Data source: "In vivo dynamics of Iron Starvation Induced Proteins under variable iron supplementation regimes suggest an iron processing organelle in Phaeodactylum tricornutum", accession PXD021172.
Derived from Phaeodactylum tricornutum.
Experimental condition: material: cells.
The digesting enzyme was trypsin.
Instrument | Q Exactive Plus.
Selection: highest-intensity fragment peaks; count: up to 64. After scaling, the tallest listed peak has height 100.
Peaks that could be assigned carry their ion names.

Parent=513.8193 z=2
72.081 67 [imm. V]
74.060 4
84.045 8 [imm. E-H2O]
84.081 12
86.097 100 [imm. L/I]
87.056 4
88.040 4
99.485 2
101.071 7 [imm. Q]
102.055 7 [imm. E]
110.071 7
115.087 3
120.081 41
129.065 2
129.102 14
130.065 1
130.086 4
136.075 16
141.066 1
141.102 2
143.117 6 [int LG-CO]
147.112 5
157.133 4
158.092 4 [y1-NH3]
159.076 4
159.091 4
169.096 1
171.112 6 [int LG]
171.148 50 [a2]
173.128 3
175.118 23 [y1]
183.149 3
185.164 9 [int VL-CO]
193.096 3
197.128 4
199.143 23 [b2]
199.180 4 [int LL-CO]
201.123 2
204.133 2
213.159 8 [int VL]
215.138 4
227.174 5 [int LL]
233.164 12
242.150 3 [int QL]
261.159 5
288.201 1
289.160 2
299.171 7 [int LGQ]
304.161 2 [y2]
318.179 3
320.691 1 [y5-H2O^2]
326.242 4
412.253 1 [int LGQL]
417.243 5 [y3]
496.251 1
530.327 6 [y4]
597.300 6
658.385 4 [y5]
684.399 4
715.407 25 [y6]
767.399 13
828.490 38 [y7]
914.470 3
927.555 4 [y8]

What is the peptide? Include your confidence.
1) VVLGQLLER [very high, 99%]
Further peaks fit a co-eluting peptide: LFGLTYASR, charge 2, m/z 514.28; its peaks: b2 261.159, b3 318.179, y4 496.251, y5 597.300, y7 767.399, y8 914.470